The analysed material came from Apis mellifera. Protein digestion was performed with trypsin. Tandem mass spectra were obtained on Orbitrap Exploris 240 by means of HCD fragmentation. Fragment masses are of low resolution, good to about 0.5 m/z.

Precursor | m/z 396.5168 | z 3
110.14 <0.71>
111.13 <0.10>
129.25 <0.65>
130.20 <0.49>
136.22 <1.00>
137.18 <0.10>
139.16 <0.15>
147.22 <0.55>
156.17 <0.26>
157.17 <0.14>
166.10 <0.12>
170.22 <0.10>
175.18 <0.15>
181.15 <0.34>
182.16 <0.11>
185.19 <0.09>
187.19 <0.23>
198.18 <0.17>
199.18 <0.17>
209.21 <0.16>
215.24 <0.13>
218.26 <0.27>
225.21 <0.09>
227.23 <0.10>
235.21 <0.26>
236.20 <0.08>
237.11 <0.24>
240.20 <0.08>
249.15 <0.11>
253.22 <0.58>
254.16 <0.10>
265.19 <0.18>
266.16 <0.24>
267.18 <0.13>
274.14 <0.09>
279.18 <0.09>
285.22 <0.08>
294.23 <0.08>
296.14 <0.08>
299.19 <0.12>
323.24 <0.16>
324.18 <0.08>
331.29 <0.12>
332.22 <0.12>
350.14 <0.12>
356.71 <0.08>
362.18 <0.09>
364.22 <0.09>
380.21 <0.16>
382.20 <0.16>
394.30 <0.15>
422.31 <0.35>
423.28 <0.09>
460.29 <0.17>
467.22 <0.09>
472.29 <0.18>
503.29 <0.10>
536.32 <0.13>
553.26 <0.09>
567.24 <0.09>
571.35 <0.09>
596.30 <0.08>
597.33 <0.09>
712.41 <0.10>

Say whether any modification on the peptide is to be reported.
Yes, this peptide carries oxidation on M2.

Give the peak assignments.
147.22	y1
218.26	y2
331.29	y3
460.29	y4
597.33	y5
299.19	y5 2+
712.41	y6
296.14	b5 2+
129.25	y1-H2O
110.14	Imm-H

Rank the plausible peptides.
#1 NM[Oxidation]DVDHEIAK (secure)

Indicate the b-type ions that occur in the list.
b5.